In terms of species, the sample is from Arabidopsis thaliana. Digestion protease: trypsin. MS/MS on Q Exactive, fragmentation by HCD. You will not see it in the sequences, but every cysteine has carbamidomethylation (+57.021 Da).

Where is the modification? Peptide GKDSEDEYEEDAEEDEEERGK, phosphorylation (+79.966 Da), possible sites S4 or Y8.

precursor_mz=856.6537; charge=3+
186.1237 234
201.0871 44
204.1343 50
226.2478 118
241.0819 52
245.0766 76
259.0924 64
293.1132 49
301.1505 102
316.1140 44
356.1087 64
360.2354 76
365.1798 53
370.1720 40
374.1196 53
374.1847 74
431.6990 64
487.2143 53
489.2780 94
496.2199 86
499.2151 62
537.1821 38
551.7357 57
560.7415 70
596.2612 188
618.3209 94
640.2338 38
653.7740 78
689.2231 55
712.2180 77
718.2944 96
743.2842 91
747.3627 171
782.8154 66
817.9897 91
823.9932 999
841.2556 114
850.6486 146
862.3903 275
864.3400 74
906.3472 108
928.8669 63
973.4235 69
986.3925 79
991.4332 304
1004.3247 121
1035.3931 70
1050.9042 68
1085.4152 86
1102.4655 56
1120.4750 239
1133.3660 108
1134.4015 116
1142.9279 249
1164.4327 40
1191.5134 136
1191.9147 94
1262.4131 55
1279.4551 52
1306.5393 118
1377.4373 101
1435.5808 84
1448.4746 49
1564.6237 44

The signal assigned to b6 at 712.2180, b7 at 841.2556 and y14(2+) at 864.3400 is compatible with S4 and not with Y8. Result: site S4, GKDS[Phospho]EDEYEEDAEEDEEERGK.

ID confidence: high
Ions assigned:
186.1237,b2
201.0871,AE internal
204.1343,y2
241.0819,EE-H2O internal
245.0766,ED internal
259.0924,EE internal
293.1132,EY internal
301.1505,b3
316.1140,EDA internal
356.1087,EDE-H2O internal
360.2354,y3
365.1798,y6-H2O(2+)
370.1720,b4-H3PO4
374.1196,EDE internal
374.1847,y6(2+)
431.6990,y7(2+)
487.2143,y8-H2O(2+)
489.2780,y4
496.2199,y8(2+)
499.2151,b5-H3PO4
537.1821,EDEY internal
551.7357,y9-H2O(2+)
560.7415,y9(2+)
596.2612,y10(2+)
618.3209,y5
640.2338,b11-H3PO4(2+)
653.7740,y11(2+)
689.2231,b11(2+)
712.2180,b6
718.2944,y12(2+)
743.2842,b7-H3PO4
747.3627,y6
782.8154,y13(2+)
823.9932,p-H3PO4(3+)
841.2556,b7
850.6486,p-H2O(3+)
862.3903,y7
864.3400,y14(2+)
906.3472,b8-H3PO4
928.8669,y15(2+)
973.4235,y8-H2O
991.4332,y8
1004.3247,b8
1035.3931,b9-H3PO4
1050.9042,y17(2+)
1085.4152,y18-H3PO4(2+)
1102.4655,y9-H2O
1120.4750,y9
1133.3660,b9
1134.4015,y18(2+)
1142.9279,y19-H3PO4(2+)
1164.4327,b10-H3PO4
1191.5134,y10
1191.9147,y19(2+)
1262.4131,b10
1279.4551,b11-H3PO4
1306.5393,y11
1377.4373,b11
1435.5808,y12
1448.4746,b12
1564.6237,y13